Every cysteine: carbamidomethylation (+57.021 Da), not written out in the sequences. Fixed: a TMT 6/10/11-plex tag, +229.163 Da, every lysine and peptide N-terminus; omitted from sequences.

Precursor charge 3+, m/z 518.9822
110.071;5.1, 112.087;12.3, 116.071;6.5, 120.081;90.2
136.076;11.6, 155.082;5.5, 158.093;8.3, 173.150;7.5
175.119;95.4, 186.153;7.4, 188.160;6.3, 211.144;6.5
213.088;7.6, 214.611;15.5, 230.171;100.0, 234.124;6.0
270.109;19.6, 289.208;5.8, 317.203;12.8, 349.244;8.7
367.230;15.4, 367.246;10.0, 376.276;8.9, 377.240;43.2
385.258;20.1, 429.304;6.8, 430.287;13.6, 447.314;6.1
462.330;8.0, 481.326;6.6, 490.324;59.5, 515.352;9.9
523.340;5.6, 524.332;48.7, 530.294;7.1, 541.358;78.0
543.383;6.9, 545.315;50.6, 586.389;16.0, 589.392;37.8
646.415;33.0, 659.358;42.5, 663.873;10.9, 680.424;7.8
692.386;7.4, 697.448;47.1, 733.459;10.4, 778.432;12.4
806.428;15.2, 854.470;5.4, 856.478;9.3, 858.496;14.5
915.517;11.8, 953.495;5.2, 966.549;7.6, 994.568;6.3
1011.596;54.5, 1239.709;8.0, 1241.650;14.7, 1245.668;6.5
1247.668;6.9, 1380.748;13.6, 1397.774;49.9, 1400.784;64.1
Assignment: FLVGPDGVPLRR
Confidence: 0.99
Chemical formula: C69[13C]4H120N19[15N]O17
Precursor error: +0.2 ppm
Explained intensity: 56%
Cleavages seen: 8 of 11
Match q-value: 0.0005
Protein match: Glutathione peroxidase 1 (GPX1, P07203)
Residues: 167-178
Organism: Homo sapiens
Stretches of unproven order: P5-D6, P9-R11
Annotated peaks:
110.071;5.1 ?, 112.087;12.3 imm R-NH3, 116.071;6.5 ?, 120.081;90.2 imm F
136.076;11.6 ?, 155.082;5.5 int(GP), 158.093;8.3 y1-NH3, 173.150;7.5 ?
175.119;95.4 y1, 186.153;7.4 ?, 188.160;6.3 ?, 211.144;6.5 int(PL)
213.088;7.6 int(PD), 214.611;15.5 ?, 230.171;100.0 intact tag, 234.124;6.0 ?
270.109;19.6 int(GPD), 289.208;5.8 ?, 317.203;12.8 ?, 349.244;8.7 a1
367.230;15.4 ?, 367.246;10.0 int(PLR), 376.276;8.9 ?, 377.240;43.2 b1
385.258;20.1 ?, 429.304;6.8 ?, 430.287;13.6 ?, 447.314;6.1 ?
462.330;8.0 a2, 481.326;6.6 ?, 490.324;59.5 b2, 515.352;9.9 ?
523.340;5.6 ?, 524.332;48.7 y4-NH3, 530.294;7.1 ?, 541.358;78.0 y4
543.383;6.9 ?, 545.315;50.6 ?, 586.389;16.0 ?, 589.392;37.8 b3
646.415;33.0 b4, 659.358;42.5 ?, 663.873;10.9 ?, 680.424;7.8 y6-NH3
692.386;7.4 ?, 697.448;47.1 y6, 733.459;10.4 ?, 778.432;12.4 ?
806.428;15.2 ?, 854.470;5.4 ?, 856.478;9.3 ?, 858.496;14.5 b6
915.517;11.8 b7, 953.495;5.2 ?, 966.549;7.6 y9, 994.568;6.3 ?
1011.596;54.5 ?, 1239.709;8.0 ?, 1241.650;14.7 ?, 1245.668;6.5 ?
1247.668;6.9 ?, 1380.748;13.6 ?, 1397.774;49.9 ?, 1400.784;64.1 ?

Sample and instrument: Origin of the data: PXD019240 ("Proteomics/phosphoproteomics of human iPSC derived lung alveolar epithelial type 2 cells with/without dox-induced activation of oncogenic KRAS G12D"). Species of origin: Homo sapiens. The sample: strain: iPSC line with NKX2-1 GFP and SFTPC tdTomato reporters; material: iPSC-derived alveolar epithelial type 2 cells; genotype: doxycycline-inducible KRAS G12D in AAVS1; extract: whole proteome; tmt mix: doxycycline vs vehicle. The proteins were cleaved with trypsin. Tandem mass spectra were obtained on Q Exactive HF-X. Where isotope peaks gave a fragment's charge, it was converted to its singly charged m/z.